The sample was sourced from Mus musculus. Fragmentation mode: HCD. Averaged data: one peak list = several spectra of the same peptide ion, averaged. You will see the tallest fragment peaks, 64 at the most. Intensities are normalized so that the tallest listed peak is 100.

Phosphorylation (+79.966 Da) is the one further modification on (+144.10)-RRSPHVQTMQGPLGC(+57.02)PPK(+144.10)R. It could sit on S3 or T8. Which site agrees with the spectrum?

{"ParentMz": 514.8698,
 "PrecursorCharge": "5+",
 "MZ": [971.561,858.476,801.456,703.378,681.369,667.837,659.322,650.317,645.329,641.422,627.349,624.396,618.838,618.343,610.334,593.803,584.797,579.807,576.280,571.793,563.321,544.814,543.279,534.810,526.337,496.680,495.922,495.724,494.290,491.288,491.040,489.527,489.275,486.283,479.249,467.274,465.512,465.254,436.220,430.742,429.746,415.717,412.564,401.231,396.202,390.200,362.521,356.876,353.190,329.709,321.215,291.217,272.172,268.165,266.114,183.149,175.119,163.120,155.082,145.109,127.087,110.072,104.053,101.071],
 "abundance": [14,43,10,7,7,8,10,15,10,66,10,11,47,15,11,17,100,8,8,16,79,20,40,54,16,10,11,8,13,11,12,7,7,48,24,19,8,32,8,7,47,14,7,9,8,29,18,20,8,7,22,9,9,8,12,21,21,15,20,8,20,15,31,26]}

The peptide is (+144.10)-RRS(+79.97)PHVQTMQGPLGC(+57.02)PPK(+144.10)R, with the modification on S3. Judged by b7^3+ at 362.521, b6^2+ at 479.249 and b7^2+ at 543.279, the fit is to S3 and not to T8.

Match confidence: 0.99
Peak annotations:
mz,ion
584.797,b8-18^2+
563.321,y9^2+
641.422,y4
534.810,y8^2+
486.283,y7^2+
429.746,y6^2+
618.838,y10-17^2+
858.476,y6
543.279,b7^2+
104.053,Imm-M
101.071,Imm-Q
479.249,b6^2+
321.215,y4^2+
175.119,y1
544.814,b8-98^2+
127.087,internal GP-28
155.082,internal GP
356.876,y8^3+
362.521,b7^3+
593.803,b8^2+
526.337,b3-98
110.072,Imm-H
650.317,b9-18^2+
971.561,y7
494.290,b7-98^2+
624.396,y4-17
610.334,b9-98^2+
627.349,y10^2+
801.456,y5
659.322,b9^2+
401.231,y5^2+
268.165,internal GPL
396.202,b8^3+
145.109,intact tag